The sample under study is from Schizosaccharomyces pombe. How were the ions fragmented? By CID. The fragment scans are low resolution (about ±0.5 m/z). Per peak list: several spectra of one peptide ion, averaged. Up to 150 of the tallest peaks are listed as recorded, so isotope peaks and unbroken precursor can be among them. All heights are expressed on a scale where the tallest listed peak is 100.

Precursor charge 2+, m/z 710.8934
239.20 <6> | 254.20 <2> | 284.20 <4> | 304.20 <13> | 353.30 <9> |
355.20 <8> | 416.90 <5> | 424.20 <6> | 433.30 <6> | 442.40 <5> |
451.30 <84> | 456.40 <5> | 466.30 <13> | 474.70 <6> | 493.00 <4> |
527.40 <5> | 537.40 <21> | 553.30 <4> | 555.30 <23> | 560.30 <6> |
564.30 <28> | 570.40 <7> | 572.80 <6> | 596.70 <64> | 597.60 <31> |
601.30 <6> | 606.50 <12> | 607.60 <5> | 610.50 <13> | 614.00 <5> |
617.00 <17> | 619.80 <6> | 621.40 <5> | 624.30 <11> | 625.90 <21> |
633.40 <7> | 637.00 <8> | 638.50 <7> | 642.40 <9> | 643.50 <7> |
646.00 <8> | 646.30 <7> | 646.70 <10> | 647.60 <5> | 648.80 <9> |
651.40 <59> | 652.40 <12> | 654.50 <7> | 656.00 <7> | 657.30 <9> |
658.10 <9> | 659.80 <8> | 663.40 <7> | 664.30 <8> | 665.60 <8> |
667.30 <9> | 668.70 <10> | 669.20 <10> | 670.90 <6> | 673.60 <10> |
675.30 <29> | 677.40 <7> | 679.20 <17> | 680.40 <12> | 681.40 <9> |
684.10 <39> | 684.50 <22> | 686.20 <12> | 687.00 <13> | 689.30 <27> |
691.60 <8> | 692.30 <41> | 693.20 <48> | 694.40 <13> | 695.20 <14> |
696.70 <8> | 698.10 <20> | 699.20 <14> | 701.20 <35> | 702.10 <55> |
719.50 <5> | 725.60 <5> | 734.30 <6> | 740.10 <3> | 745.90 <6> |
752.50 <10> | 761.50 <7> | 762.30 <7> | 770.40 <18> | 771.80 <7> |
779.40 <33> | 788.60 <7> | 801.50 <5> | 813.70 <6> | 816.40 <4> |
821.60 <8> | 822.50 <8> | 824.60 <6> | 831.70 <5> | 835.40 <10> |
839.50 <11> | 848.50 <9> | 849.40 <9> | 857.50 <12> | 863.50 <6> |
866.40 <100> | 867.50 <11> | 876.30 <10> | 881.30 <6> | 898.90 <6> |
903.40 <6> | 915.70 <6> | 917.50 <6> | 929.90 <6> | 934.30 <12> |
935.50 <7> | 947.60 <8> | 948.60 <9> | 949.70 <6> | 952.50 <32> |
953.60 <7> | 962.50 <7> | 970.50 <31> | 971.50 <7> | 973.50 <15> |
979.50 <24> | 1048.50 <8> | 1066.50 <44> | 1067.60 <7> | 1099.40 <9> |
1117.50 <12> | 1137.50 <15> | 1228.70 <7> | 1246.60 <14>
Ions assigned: [(304.20, "y2 +ER"), (451.30, "y3 +F"), (564.30, "y4 +L"), (651.40, "y5 +S"), (779.40, "y6 +Q"), (866.40, "y7 +S"), (979.50, "y8 +L"), (1066.50, "y9 +S"), (1137.50, "y10 +A"), (625.90, "y11(2+) +L"), (284.20, "b3 +VAL"), (355.20, "b4 +A"), (555.30, "b6 +SL"), (642.40, "b7 +S"), (770.40, "b8 +Q"), (857.50, "b9 +S"), (970.50, "b10 +L"), (1117.50, "b11 +F"), (1246.60, "b12 +E"), (633.40, "y5-H2O"), (849.40, "y7-NH3"), (962.50, "y8-NH3"), (1048.50, "y9-H2O"), (424.20, "b5-H2O"), (537.40, "b6-H2O"), (624.30, "b7-H2O"), (752.50, "b8-H2O"), (839.50, "b9-H2O"), (952.50, "b10-H2O"), (1228.70, "b12-H2O"), (702.10, "prec-H2O(2+)"), (652.40, "y5+i"), (867.50, "y7+i"), (971.50, "b10+i"), (1067.60, "y9+i")]
What it could be: {"VALASLSQSLFER": "near certain, 99%"}
Molecular formula: C63H105N17O20
Monoisotopic mass: 1419.7722 Da
Share of listed intensity explained: 43%
Organism: Schizosaccharomyces pombe
Order taken from the database: V1-A2